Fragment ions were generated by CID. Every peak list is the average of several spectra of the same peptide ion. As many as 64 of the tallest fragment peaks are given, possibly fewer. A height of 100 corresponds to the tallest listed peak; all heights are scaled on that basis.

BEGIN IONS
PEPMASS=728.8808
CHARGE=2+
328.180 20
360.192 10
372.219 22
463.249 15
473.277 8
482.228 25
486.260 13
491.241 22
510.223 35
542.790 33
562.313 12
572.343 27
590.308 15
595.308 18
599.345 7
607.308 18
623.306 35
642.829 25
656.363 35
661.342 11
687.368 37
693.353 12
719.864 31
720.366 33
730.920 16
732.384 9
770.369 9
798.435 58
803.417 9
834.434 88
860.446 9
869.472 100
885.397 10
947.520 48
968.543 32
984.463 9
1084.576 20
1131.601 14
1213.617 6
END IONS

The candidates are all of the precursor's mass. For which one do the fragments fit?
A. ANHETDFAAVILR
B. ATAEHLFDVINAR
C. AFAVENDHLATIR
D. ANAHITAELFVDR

B
Matching b and y ions: 1 for A, 17 for B, 1 for C and 1 for D.

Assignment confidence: 99%
Fragment annotation:
  834.434 y7
  947.520 y8
  687.368 y6
  510.223 b5
  623.306 b6
  720.366 precursor-H2O++ iso1
  542.790 y9++
  719.864 precursor-H2O++
  572.343 y5
  642.829 y11++
  482.228 a5
  328.180 int. DVI
  1084.576 y9
  595.308 a6
  607.308 y10++
  693.353 y12++
  885.397 b8
  360.192 y3
  770.369 b7
  984.463 b9
  473.277 y4
  1213.617 y10